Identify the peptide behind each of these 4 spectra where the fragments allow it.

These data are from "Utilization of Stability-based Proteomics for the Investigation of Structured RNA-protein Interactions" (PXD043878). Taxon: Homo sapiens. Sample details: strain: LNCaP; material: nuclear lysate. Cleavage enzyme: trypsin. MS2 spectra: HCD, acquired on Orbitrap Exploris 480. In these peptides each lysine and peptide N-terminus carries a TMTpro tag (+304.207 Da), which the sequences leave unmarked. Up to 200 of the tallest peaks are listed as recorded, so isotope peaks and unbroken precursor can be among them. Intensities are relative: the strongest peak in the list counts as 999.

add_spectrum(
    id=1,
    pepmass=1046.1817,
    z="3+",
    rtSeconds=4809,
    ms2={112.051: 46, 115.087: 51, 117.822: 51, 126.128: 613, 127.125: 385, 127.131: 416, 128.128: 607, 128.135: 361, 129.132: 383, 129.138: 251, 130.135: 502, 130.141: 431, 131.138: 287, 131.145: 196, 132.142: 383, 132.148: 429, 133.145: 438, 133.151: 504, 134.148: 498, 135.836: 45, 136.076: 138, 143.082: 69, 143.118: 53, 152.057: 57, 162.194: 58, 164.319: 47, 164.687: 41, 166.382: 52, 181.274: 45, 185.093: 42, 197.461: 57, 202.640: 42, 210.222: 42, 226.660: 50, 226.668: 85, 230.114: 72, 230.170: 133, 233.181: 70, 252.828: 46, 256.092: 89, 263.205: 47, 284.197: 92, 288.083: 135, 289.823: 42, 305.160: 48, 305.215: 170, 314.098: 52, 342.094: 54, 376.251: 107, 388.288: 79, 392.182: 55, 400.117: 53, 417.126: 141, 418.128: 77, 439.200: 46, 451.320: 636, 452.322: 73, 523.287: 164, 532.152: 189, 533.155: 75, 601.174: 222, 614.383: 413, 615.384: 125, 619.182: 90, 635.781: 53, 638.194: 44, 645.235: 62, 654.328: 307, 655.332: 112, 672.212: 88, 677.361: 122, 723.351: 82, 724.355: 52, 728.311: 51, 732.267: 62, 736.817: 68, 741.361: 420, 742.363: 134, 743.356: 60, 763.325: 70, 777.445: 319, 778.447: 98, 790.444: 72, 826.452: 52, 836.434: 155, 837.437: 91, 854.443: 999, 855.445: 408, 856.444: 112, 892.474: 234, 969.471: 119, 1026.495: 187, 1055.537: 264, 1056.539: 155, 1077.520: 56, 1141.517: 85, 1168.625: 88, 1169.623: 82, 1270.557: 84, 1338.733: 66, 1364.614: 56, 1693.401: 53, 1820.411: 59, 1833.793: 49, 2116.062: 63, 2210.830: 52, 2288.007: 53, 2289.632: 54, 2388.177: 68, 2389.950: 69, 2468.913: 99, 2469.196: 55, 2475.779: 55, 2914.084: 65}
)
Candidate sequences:
1. AM[Oxidation]MSIN[Deamidated]GDEDSAAALGLLYDYYK: 0.98
Modified residues: oxidation on M2 and deamidation on N6; Precursor neutral mass: 3135.523 Da
Fragment assignments: y1 (451.320), y2 (614.383), y3 (777.445), y4 (892.474), y5 (1055.537), y6 (1168.625), y8 (1338.733), b1 (376.251), b2 (523.287), b3 (654.328), b4 (741.361), b5 (854.443), b6 (969.471), b7 (1026.495), b8 (1141.517), b9 (1270.557), b4-CH4SO (677.361), b4-H2O (723.351), b5-CH4SO (790.444), b5-H2O (836.434), b8-CH4SO (1077.520), a5 (826.452), int AA-CO (115.087), int AA (143.082), int SAA (230.114), int LGL (284.197), int N[Deamidated]GD (288.083), int LYD (392.182), int N[Deamidated]GDE (417.126), imm Y (136.076), cleaved tag (305.215), reporter ion (126.128), reporter ion (127.125), reporter ion (127.131), reporter ion (128.128), reporter ion (128.135), reporter ion (129.132), reporter ion (129.138), reporter ion (130.135), reporter ion (130.141), reporter ion (131.138), reporter ion (131.145), reporter ion (132.142), reporter ion (132.148), reporter ion (133.145), reporter ion (133.151), reporter ion (134.148), int N[Deamidated]GDE isotope (418.128), y1 isotope (452.322), y2 isotope (615.384), b3 isotope (655.332), b4-H2O isotope (724.355), b4 isotope (742.363), y3 isotope (778.447), b5-H2O isotope (837.437), b5 isotope (855.445), b5 2nd isotope (856.444), y5 isotope (1056.539), y6 isotope (1169.623)

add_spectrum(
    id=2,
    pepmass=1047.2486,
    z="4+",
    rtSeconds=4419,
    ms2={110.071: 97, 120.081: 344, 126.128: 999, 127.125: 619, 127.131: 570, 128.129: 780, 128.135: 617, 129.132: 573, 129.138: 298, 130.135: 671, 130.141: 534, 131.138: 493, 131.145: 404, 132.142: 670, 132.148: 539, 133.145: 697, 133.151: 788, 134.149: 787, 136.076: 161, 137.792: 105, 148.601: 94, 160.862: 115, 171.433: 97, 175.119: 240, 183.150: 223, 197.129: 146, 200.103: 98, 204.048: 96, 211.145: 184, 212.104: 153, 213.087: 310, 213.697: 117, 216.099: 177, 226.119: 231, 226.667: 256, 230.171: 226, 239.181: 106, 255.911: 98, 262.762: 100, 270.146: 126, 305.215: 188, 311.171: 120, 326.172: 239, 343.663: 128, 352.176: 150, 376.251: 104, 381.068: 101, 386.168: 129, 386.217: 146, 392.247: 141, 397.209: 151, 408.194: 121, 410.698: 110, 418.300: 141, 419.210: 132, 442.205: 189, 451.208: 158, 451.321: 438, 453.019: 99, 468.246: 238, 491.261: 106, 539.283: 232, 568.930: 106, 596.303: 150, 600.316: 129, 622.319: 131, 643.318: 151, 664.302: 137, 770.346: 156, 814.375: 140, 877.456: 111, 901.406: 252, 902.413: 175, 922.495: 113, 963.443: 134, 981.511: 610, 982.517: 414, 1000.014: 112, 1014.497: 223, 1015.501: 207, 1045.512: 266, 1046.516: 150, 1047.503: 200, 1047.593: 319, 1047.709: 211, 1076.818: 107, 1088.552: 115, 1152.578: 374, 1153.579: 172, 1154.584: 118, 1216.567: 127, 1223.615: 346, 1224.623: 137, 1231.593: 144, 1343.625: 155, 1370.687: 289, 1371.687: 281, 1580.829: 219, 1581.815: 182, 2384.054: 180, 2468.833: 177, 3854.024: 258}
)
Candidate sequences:
1. SM[Dioxidation]MQSLSQNPDLAAQMMLNNPLFAGNPQLQEQM[Oxidation]R: 0.20
2. SMM[Dioxidation]QSLSQNPDLAAQMMLNNPLFAGNPQLQEQM[Oxidation]R: 0.20
3. other: 0.60
The doubt is over which residue is modified.
Precursor neutral mass: 4184.965 Da
Fragment assignments under the best match: y1 (175.119), y6++ (410.698), y8 (1045.512), y10 (1216.567), b1 (392.247), b4 (814.375), b5 (901.406), b6 (1014.497), b9 (1343.625), y3-CH4SO (386.217), y5-CH4SO (643.318), y8-CH4SO (981.511), y10-CH4SO (1152.578), y11-CH4SO (1223.615), y12-CH4SO (1370.687), imm F (120.081), cleaved tag (305.215), reporter ion (126.128), reporter ion (127.125), reporter ion (127.131), reporter ion (128.129), reporter ion (128.135), reporter ion (129.132), reporter ion (129.138), reporter ion (130.135), reporter ion (130.141), reporter ion (131.138), reporter ion (131.145), reporter ion (132.142), reporter ion (132.148), reporter ion (133.145), reporter ion (133.151), reporter ion (134.149), b5 isotope (902.413), y8-CH4SO isotope (982.517), b6 isotope (1015.501), y8 isotope (1046.516), y10-CH4SO isotope (1153.579), y10-CH4SO 2nd isotope (1154.584), y11-CH4SO isotope (1224.623), y12-CH4SO isotope (1371.687)

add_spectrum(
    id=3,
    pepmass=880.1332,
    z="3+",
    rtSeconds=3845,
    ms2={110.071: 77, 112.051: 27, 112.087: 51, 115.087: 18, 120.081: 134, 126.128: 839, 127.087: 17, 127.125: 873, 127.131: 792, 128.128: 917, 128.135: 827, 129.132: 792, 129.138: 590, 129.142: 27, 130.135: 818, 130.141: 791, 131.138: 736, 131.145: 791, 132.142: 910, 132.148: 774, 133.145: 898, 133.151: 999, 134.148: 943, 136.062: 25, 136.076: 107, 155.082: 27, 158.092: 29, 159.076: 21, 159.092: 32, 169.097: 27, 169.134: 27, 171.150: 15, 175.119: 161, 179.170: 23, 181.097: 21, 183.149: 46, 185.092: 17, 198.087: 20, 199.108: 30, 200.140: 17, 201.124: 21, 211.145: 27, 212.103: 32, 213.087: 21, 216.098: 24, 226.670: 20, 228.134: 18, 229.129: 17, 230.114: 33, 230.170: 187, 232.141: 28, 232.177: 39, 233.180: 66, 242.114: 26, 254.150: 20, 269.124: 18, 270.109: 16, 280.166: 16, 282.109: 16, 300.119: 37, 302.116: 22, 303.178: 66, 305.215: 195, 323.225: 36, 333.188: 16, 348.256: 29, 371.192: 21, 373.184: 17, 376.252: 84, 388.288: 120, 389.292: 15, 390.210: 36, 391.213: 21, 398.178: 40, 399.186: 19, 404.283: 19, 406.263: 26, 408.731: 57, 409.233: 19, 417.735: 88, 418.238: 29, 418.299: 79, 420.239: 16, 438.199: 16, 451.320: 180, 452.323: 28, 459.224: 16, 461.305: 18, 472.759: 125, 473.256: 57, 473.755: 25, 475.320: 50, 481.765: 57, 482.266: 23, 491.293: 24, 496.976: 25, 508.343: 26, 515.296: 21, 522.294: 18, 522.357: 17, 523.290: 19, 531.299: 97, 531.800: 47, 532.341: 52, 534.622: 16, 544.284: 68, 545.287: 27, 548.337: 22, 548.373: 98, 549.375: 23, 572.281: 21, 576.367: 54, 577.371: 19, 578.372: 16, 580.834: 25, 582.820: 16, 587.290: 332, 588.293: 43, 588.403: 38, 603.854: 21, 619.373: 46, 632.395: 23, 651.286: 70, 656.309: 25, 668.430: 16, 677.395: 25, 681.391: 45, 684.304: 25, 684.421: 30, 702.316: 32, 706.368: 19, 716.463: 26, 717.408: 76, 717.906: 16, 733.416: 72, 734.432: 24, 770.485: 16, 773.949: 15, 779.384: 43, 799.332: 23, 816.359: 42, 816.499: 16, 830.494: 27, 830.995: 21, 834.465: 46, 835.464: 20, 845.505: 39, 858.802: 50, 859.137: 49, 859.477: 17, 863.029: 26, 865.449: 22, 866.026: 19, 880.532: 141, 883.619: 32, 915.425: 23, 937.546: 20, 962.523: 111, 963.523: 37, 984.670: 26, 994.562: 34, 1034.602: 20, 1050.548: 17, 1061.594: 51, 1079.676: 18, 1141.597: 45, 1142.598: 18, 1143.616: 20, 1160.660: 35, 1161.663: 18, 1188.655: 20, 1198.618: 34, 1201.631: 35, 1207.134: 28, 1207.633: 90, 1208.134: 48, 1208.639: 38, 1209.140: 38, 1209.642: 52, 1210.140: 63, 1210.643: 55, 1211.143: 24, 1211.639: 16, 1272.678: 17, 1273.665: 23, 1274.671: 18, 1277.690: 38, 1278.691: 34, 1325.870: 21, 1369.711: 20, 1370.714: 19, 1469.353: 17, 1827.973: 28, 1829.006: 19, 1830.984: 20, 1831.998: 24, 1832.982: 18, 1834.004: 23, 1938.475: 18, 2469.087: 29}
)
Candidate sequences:
1. AVLQEFGRIDILVNN[Deamidated]GGM[Oxidation]SQR: 0.85
2. other: 0.15
Modified residues: deamidation on N15 and oxidation on M18; Precursor neutral mass: 2637.378 Da
Fragment assignments: y1 (175.119), y2 (303.178), y3 (390.210), y4++ (269.124), y6 (651.286), b1 (376.252), b2 (475.320), b3 (588.403), b4 (716.463), b5 (845.505), b10++ (717.408), b11++ (773.949), b12++ (830.494), b15++ (994.562), y1-NH3 (158.092), y3-NH3 (373.184), y6-CH4SO (587.290), y7-CH4SO (702.316), y8-CH4SO (816.359), y9-CH4SO (915.425), y11-CH4SO (1141.597), y13-CH4SO (1369.711), a1 (348.256), p-CH4SO+++ (858.802), imm R-NH3 (112.087), imm F (120.081), cleaved tag (305.215), reporter ion (126.128), reporter ion (127.125), reporter ion (127.131), reporter ion (128.128), reporter ion (128.135), reporter ion (129.132), reporter ion (129.138), reporter ion (129.142), reporter ion (130.135), reporter ion (130.141), reporter ion (131.138), reporter ion (131.145), reporter ion (132.142), reporter ion (132.148), reporter ion (133.145), reporter ion (133.151), reporter ion (134.148), y6-CH4SO isotope (588.293), b10++ isotope (717.906), b12++ isotope (830.995), p-CH4SO+++ isotope (859.137), p-CH4SO+++ 2nd isotope (859.477), y11-CH4SO isotope (1142.598), y13-CH4SO isotope (1370.714)

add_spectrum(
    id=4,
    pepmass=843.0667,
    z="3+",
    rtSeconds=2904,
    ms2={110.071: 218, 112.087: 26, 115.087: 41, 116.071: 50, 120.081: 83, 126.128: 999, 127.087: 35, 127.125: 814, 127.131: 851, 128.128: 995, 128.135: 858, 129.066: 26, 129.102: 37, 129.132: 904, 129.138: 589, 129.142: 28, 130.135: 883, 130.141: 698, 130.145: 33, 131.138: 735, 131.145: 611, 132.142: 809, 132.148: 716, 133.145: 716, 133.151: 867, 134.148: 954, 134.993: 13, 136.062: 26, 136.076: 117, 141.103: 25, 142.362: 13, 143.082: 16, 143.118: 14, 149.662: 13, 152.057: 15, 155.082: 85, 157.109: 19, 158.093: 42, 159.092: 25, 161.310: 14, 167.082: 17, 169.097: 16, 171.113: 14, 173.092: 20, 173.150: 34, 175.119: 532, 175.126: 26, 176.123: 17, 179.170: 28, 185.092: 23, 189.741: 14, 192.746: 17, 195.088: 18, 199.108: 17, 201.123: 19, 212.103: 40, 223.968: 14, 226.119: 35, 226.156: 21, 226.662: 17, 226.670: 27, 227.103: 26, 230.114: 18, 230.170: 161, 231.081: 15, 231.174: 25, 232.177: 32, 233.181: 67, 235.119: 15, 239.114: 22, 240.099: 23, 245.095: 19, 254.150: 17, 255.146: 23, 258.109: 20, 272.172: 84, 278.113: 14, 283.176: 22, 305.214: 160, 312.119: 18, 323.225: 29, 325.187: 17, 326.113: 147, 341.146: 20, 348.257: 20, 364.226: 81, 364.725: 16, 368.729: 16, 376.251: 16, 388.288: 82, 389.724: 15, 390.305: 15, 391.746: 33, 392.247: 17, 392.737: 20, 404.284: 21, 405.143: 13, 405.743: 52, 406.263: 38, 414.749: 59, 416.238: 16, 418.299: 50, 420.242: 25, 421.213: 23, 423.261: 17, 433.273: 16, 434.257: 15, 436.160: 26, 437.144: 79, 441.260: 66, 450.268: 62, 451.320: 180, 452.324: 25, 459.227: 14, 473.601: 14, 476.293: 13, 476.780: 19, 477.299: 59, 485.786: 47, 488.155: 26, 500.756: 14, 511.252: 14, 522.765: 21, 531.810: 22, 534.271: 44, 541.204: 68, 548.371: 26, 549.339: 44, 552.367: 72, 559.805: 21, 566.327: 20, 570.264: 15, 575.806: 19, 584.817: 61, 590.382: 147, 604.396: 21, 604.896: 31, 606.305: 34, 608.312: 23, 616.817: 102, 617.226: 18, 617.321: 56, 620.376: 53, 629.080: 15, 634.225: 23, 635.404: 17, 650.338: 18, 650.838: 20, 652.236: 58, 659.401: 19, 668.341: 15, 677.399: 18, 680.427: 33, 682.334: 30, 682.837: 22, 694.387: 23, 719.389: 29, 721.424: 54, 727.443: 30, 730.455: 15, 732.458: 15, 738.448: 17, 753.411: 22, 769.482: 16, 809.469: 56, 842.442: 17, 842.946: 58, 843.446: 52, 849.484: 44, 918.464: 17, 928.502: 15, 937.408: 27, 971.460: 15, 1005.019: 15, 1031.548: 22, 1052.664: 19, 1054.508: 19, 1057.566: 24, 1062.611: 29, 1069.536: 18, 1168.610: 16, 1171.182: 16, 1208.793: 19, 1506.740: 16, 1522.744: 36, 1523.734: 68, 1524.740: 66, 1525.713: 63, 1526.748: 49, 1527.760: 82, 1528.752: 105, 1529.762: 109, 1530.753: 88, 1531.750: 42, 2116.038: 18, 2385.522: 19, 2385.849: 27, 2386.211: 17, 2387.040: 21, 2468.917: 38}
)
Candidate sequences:
1. TAIHTAAM[Oxidation]DMLGGPGIESQC[Trioxidation]R: 0.85
2. other: 0.15
Modified residues: oxidation on M8 and trioxidation on C20; Precursor neutral mass: 2526.178 Da
Fragment assignments: y1 (175.119), y2 (326.113), y4 (541.204), y8 (937.408), b1 (406.263), b2 (477.299), b3 (590.382), b4 (727.443), b4++ (364.226), b5++ (414.749), b6++ (450.268), b7++ (485.786), b9++ (616.817), b10++ (682.334), y1-H2O (157.109), y1-NH3 (158.093), y3-H2O (436.160), y3-NH3 (437.144), y5-H2O (652.236), b5-H2O++ (405.743), b6-H2O++ (441.260), b7-H2O++ (476.780), int GGP (212.103), int LGGP (325.187), int AAM[Oxidation]D (405.143), imm H (110.071), imm R-NH3 (112.087), cleaved tag (305.214), reporter ion (126.128), reporter ion (127.125), reporter ion (127.131), reporter ion (128.128), reporter ion (128.135), reporter ion (129.132), reporter ion (129.138), reporter ion (129.142), reporter ion (130.135), reporter ion (130.141), reporter ion (130.145), reporter ion (131.138), reporter ion (131.145), reporter ion (132.142), reporter ion (132.148), reporter ion (133.145), reporter ion (133.151), reporter ion (134.148), y1 isotope (176.123), b4++ isotope (364.725), b9++ isotope (617.321), b10++ isotope (682.837)